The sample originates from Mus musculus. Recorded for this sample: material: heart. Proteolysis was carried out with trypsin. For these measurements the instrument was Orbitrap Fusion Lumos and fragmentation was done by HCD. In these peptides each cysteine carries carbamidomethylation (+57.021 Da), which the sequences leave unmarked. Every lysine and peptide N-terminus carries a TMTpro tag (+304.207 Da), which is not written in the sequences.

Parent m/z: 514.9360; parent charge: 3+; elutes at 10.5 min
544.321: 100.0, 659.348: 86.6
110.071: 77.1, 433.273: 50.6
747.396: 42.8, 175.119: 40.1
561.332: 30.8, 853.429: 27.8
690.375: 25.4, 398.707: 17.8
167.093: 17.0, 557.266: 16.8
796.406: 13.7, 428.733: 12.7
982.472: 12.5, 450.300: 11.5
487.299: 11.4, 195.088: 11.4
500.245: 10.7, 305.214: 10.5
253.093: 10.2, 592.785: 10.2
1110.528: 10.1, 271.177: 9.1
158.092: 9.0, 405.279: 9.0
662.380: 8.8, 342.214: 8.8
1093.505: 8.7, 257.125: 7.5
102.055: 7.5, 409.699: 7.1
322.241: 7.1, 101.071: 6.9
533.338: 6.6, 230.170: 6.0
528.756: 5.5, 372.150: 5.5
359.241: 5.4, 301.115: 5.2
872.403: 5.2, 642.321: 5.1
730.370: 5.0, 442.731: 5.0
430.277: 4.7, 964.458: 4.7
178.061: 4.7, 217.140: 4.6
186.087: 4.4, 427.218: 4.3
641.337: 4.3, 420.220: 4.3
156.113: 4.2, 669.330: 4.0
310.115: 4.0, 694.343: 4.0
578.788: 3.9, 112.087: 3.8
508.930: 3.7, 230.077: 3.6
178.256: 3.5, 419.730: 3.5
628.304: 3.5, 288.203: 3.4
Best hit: QQEGHDGGAALR
Probability correct: 0.99
Modified residues: only the fixed ones | Share of listed intensity explained: 90% | Protein: Leiomodin-2 (Lmod2, Q3UHZ5) | Species: Mus musculus | Precursor neutral mass: 1541.786 Da | Order taken from the database: none
Identified fragments: 175.12 (y1); 288.20 (y2); 359.24 (y3); 430.28 (y4); 487.30 (y5); 544.32 (y6); 659.35 (y7); 796.41 (y8); 398.71 (y8 2+); 853.43 (y9); 427.22 (y9 2+); 982.47 (y10); 1110.53 (y11); 433.27 (b1); 561.33 (b2); 690.38 (b3); 747.40 (b4); 442.73 (b5 2+); 500.25 (b6 2+); 528.76 (b7 2+); 557.27 (b8 2+); 592.79 (b9 2+); 628.30 (b10 2+); 158.09 (y1-NH3); 271.18 (y2-NH3); 342.21 (y3-NH3); 641.34 (y7-H2O); 642.32 (y7-NH3); 964.46 (y10-H2O); 1093.51 (y11-NH3); 730.37 (b4-NH3); 405.28 (a1); 533.34 (a2); 662.38 (a3); 508.93 (precursor-H2O 3+); 167.09 (int(GH-CO)); 186.09 (int(GGA)); 195.09 (int(GH)); 230.08 (int(DGG)); 253.09 (int(HD)); 257.13 (int(GGAA)); 301.12 (int(DGGA)); 310.12 (int(GHD)); 101.07 (immonium Q); 102.06 (immonium E); 110.07 (immonium H); 112.09 (immonium R-NH3); 305.21 (tag ion)